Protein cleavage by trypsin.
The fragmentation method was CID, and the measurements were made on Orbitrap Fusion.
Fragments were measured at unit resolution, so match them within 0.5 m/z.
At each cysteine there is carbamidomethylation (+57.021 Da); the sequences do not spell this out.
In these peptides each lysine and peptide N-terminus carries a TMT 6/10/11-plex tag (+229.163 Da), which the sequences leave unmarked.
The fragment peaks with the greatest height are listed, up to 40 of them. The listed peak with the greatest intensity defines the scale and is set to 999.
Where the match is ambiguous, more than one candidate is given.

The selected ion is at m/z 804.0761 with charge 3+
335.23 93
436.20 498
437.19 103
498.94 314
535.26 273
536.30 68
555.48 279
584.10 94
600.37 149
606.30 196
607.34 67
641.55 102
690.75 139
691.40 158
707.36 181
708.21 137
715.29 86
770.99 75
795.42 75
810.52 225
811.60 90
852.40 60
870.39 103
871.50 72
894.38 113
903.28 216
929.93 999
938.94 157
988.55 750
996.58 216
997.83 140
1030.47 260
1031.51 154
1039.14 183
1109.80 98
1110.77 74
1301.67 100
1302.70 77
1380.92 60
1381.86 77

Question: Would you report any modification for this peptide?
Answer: No modification to report.

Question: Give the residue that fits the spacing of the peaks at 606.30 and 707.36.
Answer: Difference 101.06, in line with threonine (T) (residue mass 101.05).

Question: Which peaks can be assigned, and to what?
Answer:
335.23 → y_2
436.20 → y_3
437.19 → y_3 13C
498.94 → b_7(2+)
535.26 → y_4
536.30 → y_4 13C
555.48 → b_8(2+)
584.10 → b_9(2+)
600.37 → b_4
606.30 → y_5
607.34 → y_5 13C
641.55 → b_10(2+)
690.75 → b_11(2+)
707.36 → y_6
770.99 → b_12(2+)
810.52 → b_6
811.60 → b_6 13C
870.39 → y_7
871.50 → y_7 13C
903.28 → b_14(2+)
929.93 → b_15-18(2+)
938.94 → b_15(2+)
996.58 → b_7
1030.47 → y_8
1031.51 → y_8 13C
1109.80 → b_8 or b_18-18(2+)
1301.67 → y_11
1302.70 → y_11 13C
1380.92 → b_11

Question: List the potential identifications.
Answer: AALDPLWLGDVCYTAVTCR [almost certain, 99%]